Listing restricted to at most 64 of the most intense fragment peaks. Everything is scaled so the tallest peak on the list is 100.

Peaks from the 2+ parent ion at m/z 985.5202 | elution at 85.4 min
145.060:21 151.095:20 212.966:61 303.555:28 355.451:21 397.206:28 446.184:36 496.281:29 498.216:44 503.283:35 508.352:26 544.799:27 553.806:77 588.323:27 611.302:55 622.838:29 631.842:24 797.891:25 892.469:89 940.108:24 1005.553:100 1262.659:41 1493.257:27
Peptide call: IPADVDPLAITSSLSSDGVL - 90%
Modified residues: none
Molecular formula: C86H144N20O32
Theoretical neutral mass: 1969.0256 Da
Precursor error: +0.1 ppm
Bond coverage: 6 of 19
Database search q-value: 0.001
Source protein: Alpha-crystallin B chain (CRYAB, P02510)
Residues the ladder does not order: I1-D4, L8-A9, T11-L20
Labelled peaks: 397.206 = b4; 496.281 = b5; 498.216 = internal-PADVD; 611.302 = b6; 892.469 = b9; 1005.553 = b10; 1262.659 = y13

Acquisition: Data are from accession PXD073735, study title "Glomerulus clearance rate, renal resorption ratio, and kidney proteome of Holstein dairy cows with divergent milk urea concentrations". The sample analysed here came from Bos taurus. Sample conditions: strain: German Holstein; material: kidney cortex and medulla; medium: total mixed ration, 15% crude protein. Enzymatic digestion was performed using trypsin. Instrument of acquisition: Q Exactive HF.